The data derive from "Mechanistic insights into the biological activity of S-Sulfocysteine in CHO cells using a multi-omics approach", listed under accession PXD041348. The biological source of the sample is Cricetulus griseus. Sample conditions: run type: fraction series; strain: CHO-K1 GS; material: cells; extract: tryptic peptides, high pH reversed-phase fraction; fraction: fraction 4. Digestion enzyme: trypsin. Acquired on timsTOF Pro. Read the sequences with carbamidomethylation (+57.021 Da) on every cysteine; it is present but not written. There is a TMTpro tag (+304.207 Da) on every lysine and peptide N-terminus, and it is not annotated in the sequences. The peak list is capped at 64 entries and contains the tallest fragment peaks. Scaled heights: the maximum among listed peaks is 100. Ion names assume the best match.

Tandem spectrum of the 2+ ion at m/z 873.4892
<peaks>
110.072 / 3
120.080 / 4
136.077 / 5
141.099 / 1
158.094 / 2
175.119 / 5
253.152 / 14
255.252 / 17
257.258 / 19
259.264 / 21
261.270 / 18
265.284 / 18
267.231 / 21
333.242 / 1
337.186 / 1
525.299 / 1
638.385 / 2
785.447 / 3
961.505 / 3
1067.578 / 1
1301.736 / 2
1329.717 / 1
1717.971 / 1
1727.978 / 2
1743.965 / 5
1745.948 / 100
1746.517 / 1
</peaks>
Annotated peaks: {"y1": 175.119, "y8": 961.505, "b2": 525.299, "b3": 638.385, "b4": 785.447, "b7": 1067.578, "b9": 1329.717, "y1-NH3": 158.094, "precursor": 1745.948, "F immonium": 120.080, "Y immonium": 136.077}
Leading candidate: YGLFPANYVELR
Conf.: 90%
Modifications: only the fixed ones
Error: +9.5 ppm
Matched intensity: 47%
Bonds covered: 6 of 11
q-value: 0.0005
Organism: Cricetulus griseus